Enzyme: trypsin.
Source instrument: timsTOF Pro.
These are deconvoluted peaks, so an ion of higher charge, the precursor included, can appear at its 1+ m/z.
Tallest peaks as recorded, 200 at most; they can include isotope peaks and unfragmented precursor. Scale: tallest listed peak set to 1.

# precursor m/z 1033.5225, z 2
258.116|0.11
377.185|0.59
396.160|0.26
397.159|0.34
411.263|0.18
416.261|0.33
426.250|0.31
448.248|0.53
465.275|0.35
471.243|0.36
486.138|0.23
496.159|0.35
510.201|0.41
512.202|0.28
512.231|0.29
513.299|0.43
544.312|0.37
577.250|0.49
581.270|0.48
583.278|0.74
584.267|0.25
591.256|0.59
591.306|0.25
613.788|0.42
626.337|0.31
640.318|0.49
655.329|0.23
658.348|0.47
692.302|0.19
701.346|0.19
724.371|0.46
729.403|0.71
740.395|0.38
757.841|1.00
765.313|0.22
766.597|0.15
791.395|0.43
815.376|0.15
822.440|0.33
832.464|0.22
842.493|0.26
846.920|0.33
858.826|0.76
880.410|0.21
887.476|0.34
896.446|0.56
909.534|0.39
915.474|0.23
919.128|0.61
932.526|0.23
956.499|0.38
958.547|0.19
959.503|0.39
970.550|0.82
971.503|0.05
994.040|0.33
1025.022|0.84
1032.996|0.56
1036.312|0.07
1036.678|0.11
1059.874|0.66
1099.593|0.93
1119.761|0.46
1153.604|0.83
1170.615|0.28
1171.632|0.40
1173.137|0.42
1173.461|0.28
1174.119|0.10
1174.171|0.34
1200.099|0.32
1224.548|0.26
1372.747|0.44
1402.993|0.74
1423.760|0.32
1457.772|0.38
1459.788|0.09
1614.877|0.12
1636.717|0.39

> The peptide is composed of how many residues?
19 amino acid residues.

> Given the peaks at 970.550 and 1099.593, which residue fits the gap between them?
The residue mass of glutamate (E) is 129.043, which matches the gap of 129.043.

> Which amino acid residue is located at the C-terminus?
R, arginine.

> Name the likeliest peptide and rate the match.
  MYTGGVSSLAEQIANQLQR (near certain)

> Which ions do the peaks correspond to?
b3: 396.16
y3: 416.26
b5: 510.20
y4: 544.31
b6-H2O: 591.26
y6: 729.40
b8-H2O: 765.31
y7: 842.49
y18-NH3++: 959.50
y8: 970.55
precursor-NH3++: 1025.02
y9: 1099.59
y10-NH3: 1153.60
y10: 1170.62
b12: 1224.55
y13: 1457.77

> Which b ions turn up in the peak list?
b3, b5 and b12.

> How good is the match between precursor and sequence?
The expected m/z is 1033.5204, making the error +2.0 ppm.